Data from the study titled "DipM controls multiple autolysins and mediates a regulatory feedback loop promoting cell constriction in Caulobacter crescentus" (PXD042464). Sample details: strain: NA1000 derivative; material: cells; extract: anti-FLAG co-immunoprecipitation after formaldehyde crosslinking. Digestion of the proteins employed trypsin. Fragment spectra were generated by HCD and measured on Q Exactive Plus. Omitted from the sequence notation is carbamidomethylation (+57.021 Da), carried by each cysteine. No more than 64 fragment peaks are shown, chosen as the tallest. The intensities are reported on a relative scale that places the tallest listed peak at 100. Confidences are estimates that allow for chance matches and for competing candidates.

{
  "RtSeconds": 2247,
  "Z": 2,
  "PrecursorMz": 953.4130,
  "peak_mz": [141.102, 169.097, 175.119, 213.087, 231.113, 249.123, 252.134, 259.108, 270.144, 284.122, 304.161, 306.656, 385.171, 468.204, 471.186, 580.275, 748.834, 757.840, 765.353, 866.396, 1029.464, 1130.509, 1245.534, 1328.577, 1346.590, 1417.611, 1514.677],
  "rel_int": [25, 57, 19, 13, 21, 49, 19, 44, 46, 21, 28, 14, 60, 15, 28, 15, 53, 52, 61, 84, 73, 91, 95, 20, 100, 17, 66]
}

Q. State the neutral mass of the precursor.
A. Taking the proton mass 1.00728 off the m/z and then multiplying by 2 gives 1904.811 Da.

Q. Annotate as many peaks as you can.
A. internal-PA-CO at 141.102 | internal-PA at 169.097 | y1 at 175.119 | internal-DP at 213.087 | a2 at 249.123 | internal-PAT-H2O at 252.134 | b2-H2O at 259.108 | internal-PAT at 270.144 | internal-DPA at 284.122 | y2 at 304.161 | internal-DPAT at 385.171 | b4-H2O at 471.186 | y4 at 580.275 | y13-H2O++ at 748.834 | y13++ at 757.840 | y6 at 765.353 | y7 at 866.396 | y8 at 1029.464 | y9 at 1130.509 | y10 at 1245.534 | y11-H2O at 1328.577 | y11 at 1346.590 | y12 at 1417.611 | y13 at 1514.677

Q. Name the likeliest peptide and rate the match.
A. EFDPATDTYTGQFEER - 99%

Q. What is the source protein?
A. ASC-1 homology domain protein (CCNA_00804, A0A0H3C5L6), residues 42 to 57.

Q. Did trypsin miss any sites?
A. None present.